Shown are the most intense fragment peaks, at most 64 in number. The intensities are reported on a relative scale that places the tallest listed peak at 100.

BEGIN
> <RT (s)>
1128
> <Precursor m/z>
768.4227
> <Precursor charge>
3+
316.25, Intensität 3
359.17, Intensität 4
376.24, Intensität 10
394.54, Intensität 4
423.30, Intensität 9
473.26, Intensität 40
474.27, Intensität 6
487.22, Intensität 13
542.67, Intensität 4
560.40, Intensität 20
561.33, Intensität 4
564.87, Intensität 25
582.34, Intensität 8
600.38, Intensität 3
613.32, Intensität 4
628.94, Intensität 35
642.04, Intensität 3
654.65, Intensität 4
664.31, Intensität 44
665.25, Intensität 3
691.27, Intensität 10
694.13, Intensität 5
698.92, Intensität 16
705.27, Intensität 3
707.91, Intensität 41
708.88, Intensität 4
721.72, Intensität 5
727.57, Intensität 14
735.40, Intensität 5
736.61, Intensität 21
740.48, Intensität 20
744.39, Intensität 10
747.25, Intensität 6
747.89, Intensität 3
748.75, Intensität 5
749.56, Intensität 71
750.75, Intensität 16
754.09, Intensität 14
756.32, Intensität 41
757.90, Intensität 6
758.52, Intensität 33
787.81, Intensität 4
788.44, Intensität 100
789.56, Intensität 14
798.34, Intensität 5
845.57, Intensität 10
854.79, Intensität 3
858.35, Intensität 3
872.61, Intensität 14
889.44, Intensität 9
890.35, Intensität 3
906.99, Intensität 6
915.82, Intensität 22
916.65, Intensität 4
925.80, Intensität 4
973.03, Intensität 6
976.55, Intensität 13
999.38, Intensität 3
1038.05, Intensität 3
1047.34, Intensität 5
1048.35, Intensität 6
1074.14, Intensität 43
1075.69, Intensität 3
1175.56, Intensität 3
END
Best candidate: [+229.1629]-EK[+229.1629]EPGEQASTPMSPK[+229.1629] - 99%
Modified residues: a TMT 6/10/11-plex tag on the N-terminus, a TMT 6/10/11-plex tag on K2 and a TMT 6/10/11-plex tag on K15
Molecular formula: C91[13C]12H170N21[15N]3O32S
Calculated monoisotopic mass: 2302.2447 Da
Error: +0.7 ppm
Intensity explained: 65%
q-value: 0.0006
Protein match: Huntingtin (Htt, P42859)
Protein positions: 1167-1181
Residues whose order the peaks leave open: K2-E3, P4-E6
Marked peaks: b1 359.17, y1 376.24, b3²⁺ 423.30, y2 473.26, y2 13C 474.27, y3 560.40, y3 13C 561.33, b6²⁺ 564.87, b7²⁺ 628.94, b8²⁺ 664.31, y4 691.27, b9-H2O²⁺ 698.92, b9²⁺ 707.91, b10-H2O²⁺ 749.56, b10²⁺ 758.52, y5 788.44, y5 13C 789.56, b3 845.57, b12²⁺ 872.61, y6 889.44, y6 13C 890.35, b13-H2O²⁺ 906.99, b13²⁺ 915.82, y14²⁺ 973.03, y7 976.55, y9 1175.56

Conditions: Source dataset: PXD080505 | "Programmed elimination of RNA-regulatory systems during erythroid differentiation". The study's record names Homo sapiens and Mus musculus. Sample details: material: sorted blood reticulocytes; method: TMT multiplexed, SPS-MS3 with FAIMS; fraction: BPRP fraction 01. Proteins were digested with trypsin. The peptide ions were fragmented by CID. Fragment masses are of low resolution, good to about 0.5 m/z.